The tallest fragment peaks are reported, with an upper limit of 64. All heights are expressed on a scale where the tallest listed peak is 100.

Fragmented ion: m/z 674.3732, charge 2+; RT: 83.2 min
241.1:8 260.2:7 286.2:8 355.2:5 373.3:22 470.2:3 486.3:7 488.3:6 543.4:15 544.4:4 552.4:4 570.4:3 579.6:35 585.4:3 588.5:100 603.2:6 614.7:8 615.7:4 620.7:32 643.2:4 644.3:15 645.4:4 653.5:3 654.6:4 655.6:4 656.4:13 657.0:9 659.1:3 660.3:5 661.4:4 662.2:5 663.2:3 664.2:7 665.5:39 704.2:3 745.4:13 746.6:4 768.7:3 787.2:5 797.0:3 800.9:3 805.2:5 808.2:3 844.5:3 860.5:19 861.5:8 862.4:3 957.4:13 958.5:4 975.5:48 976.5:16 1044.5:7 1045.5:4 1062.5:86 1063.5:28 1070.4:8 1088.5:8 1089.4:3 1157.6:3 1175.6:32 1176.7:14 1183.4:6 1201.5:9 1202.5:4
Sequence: TALSDDTTGLLLK
Est. probability: 99%
Molecular formula: C58H102N14O22
Monoisotopic mass: 1346.7293 Da
Precursor error: +1.9 ppm
Explained intensity: 73%
Organism: Pisum sativum
Matched peaks:
260.2,y2
286.2,b3
373.3,y3
470.2,b5-H2O
486.3,y4
543.4,y5
544.4,y5 iso1
585.4,b6-H2O
588.5,y11++
603.2,b6
644.3,y6
645.4,y6 iso1
665.5,prec-H2O++
704.2,b7
745.4,y7
746.6,y7 iso1
805.2,b8
860.5,y8
861.5,y8 iso1
957.4,b10-H2O
975.5,y9
976.5,y9 iso1
1044.5,y10-H2O
1062.5,y10
1063.5,y10 iso1
1070.4,b11-H2O
1088.5,b11
1089.4,b11 iso1
1157.6,y11-H2O
1175.6,y11
1176.7,y11 iso1
1201.5,b12
1202.5,b12 iso1

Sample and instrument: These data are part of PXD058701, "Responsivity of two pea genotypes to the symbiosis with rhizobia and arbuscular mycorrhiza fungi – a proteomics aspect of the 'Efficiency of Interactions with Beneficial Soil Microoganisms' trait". The biological material was derived from Lathyrus oleraceus. The study compares root proteome responses of a highly symbiotically responsive pea genotype (k-8274) and a low-responsive genotype (k-3358) grown in non-sterile soil. Plants were left uninoculated, given mineral nitrogen, inoculated with rhizobia, or co-inoculated with rhizobia and arbuscular mycorrhizal fungi, and roots were harvested after four weeks. This deposit holds only a subset of runs (control and rhizobia plus AMF). Sample details: strain: k-3358 (low responsive); material: root; treatment: non-inoculated control; time: 4 weeks growth; medium: non-sterile soil. Digestion protease: trypsin. Run on LTQ Orbitrap, fragmented with CID. Low-resolution MS/MS; allow 0.5 m/z on fragment masses.